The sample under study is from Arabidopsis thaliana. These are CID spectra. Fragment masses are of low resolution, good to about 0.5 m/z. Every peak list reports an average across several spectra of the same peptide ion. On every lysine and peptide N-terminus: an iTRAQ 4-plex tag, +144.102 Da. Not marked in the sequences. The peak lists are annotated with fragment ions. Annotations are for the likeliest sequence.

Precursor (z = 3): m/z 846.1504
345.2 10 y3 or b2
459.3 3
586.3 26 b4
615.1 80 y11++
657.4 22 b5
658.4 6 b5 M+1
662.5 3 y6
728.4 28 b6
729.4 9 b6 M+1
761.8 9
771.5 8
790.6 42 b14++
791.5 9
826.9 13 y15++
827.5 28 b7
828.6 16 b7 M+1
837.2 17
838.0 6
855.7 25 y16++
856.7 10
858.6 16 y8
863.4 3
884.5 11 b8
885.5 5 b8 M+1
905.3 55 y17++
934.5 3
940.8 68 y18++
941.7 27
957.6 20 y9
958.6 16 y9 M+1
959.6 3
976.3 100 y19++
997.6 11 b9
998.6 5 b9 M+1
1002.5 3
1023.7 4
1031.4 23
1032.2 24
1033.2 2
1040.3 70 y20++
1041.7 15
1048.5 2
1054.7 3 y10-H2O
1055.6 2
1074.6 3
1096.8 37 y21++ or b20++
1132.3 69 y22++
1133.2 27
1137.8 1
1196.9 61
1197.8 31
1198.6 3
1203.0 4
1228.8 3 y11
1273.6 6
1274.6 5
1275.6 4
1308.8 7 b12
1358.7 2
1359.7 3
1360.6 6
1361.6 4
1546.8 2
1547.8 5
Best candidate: EALQAAVGLPVDRDVPVIGFIGR
Certainty: 0.99
Chemical formula: C112[13C]3H190N31[15N]O32
Calculated monoisotopic mass: 2535.4295 Da
Bond coverage: 12 of 22
Source protein: Granule-bound starch synthase 1, chloroplastic/amyloplastic (GBSS1, Q9MAQ0)
Protein positions: 387-409
Organism: Arabidopsis thaliana
Residues the ladder does not order: A2-L3, P10-D12, R13-D14, P16-V17, I18-R23